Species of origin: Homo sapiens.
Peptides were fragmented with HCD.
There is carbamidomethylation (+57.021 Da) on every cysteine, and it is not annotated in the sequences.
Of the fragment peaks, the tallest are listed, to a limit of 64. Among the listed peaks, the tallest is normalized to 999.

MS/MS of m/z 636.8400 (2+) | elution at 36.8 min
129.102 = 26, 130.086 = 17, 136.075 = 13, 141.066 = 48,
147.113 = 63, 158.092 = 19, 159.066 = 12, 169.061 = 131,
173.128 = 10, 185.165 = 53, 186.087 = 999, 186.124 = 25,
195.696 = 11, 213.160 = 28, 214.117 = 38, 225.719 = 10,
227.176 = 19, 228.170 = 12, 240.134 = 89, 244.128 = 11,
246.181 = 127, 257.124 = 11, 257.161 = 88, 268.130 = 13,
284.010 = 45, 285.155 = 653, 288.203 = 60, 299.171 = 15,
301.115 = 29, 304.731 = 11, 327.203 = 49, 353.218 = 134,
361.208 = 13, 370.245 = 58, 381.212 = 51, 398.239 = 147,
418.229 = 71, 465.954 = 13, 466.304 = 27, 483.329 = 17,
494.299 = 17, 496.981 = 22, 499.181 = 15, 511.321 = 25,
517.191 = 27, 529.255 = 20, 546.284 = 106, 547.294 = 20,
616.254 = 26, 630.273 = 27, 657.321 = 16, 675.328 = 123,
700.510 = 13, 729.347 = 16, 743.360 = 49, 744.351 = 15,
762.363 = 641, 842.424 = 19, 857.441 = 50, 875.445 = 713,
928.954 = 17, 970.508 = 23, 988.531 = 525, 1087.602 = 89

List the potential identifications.
ANVLLSEQGDVK
How sure: 90%
Also possible: none

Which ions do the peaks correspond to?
{"129.102": "y1-18", "130.086": "y1-17", "147.113": "y1", "158.092": "a2", "169.061": "b2-17", "185.165": "internal VL-28", "186.087": "b2", "186.124": "internal NV-28", "213.160": "internal VL", "214.117": "internal NV", "227.176": "internal LL", "228.170": "y2-18", "246.181": "y2", "257.161": "a3", "268.130": "b3-17", "285.155": "b3", "301.115": "internal QGD", "327.203": "internal NVL", "361.208": "y3", "370.245": "a4", "381.212": "b4-17", "398.239": "b4", "418.229": "y4", "483.329": "a5", "494.299": "b5-17", "511.321": "b5", "546.284": "y5", "657.321": "y6-18", "675.328": "y6", "744.351": "y7-18", "762.363": "y7", "857.441": "y8-18", "875.445": "y8", "988.531": "y9", "1087.602": "y10"}

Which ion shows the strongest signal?
m/z 186.087 represents b2, namely the first 2 residues (AN), charge 1+.

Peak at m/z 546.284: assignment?
Peak m/z 546.284 -> y5: the last 5 residues (QGDVK), charge 1+.

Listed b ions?
b2, b3, b4 and b5.

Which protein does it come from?
Serine/threonine-protein kinase 25 (STK25, O00506), residues 144 to 155 (shared; other genes: 1).